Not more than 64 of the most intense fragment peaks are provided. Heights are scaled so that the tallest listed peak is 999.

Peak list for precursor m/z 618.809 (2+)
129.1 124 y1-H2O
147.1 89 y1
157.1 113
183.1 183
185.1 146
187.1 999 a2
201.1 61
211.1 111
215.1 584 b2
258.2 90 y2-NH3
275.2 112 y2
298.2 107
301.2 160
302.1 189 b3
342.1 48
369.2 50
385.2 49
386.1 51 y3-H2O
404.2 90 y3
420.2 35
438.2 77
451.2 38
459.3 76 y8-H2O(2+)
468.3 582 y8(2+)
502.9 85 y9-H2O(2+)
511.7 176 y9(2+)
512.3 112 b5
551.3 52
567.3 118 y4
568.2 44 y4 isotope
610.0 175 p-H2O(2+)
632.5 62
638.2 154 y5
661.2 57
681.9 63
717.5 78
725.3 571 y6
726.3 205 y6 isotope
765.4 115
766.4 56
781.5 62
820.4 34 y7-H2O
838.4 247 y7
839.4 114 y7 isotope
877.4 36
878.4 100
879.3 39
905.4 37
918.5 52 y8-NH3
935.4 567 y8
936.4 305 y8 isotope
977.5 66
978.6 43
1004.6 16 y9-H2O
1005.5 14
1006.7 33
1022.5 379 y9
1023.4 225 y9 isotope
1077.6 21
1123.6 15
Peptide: DVSPLSAYEQK - almost certain
Modifications: none; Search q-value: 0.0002; Source protein: EH domain-binding protein 1 (Ehbp1, Q69ZW3); Residues: 717-727; Protein's organism: Mus musculus; Stretches of unproven order: D1-V2

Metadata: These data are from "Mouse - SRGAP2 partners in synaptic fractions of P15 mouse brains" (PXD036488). In terms of species, the sample is from Mus musculus. Recorded for this sample: strain: Swiss; material: brain synaptic membrane fraction; time: postnatal day 15; extract: co-immunoprecipitation, on-bead tryptic digest. The proteins underwent trypsin digestion. The spectra come from Orbitrap Fusion, and fragmentation was by HCD. Fragment masses are of low resolution, good to about 0.5 m/z.